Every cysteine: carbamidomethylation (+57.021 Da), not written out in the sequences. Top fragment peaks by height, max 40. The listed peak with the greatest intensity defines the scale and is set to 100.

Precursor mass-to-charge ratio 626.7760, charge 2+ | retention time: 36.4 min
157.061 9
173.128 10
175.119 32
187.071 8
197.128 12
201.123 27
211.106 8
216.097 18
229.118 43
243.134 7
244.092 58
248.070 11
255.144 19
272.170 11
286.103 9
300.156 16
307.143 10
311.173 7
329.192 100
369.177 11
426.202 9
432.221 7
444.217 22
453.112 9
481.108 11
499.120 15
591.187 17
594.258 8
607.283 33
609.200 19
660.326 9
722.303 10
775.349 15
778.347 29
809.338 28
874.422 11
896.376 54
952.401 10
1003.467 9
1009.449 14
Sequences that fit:
  GGELSSDYN[+0.9840]GPR, probability 0.99
Modified residues: deamidation on N9
Molecular formula: C51H77N15O22
Monoisotopic mass: 1251.5368 Da
Precursor mass error: +0.5 ppm
Share of listed intensity explained: 62%
Cleavages seen: 9 of 11
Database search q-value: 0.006
Residues whose order the peaks leave open: G1-E3
Assignments: int(LS-CO) (173.128) | y1 (175.119) | int(GE) (187.071) | int(LS) (201.123) | a3 (216.097) | int(EL) (243.134) | b3 (244.092) | y2-NH3 (255.144) | y2 (272.170) | int(GEL) (300.156) | y3 (329.192) | b5-H2O (426.202) | b5 (444.217) | y5 (607.283) | y6 (722.303) | b8 (809.338) | y8 (896.376) | y9 (1009.449)

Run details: Recorded for this sample: organism: Eulimnogammarus verrucosus; material: hemocytes. The protease here was trypsin. Measurements were performed with Q Exactive as the instrument.